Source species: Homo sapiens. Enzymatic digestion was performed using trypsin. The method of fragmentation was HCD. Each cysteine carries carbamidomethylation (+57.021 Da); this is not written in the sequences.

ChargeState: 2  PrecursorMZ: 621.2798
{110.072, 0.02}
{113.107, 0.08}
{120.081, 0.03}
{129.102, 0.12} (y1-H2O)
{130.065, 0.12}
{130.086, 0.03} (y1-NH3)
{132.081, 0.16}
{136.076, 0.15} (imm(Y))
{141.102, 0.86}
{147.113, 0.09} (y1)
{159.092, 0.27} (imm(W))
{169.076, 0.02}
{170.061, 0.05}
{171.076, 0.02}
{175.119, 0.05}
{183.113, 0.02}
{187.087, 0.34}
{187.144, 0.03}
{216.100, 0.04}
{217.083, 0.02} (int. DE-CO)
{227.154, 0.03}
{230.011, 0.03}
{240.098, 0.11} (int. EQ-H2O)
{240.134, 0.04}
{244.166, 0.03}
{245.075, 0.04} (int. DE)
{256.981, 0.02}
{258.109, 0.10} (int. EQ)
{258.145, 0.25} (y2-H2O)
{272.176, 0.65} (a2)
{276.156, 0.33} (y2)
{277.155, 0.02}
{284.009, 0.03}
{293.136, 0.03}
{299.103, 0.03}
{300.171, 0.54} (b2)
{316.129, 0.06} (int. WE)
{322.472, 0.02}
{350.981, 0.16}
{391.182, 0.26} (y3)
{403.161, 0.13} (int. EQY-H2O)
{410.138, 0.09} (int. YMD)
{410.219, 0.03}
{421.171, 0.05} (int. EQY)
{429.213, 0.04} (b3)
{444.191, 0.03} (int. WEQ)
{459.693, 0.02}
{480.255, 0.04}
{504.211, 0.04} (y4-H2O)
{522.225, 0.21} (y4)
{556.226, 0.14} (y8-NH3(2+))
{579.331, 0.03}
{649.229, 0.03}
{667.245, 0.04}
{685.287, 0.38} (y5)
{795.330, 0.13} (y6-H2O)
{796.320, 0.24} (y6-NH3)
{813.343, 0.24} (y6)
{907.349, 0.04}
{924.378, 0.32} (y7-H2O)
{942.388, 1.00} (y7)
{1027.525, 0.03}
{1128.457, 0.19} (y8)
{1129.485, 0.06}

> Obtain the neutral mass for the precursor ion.
1240.545 Da. Working: subtract the proton mass 1.00728 from the m/z, then multiply by 2.

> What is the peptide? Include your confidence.
LWEQYMDEK
Probability correct: 99%

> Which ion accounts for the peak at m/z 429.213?
The peak at m/z 429.213 is b3: the first 3 residues (LWE), charge 1+.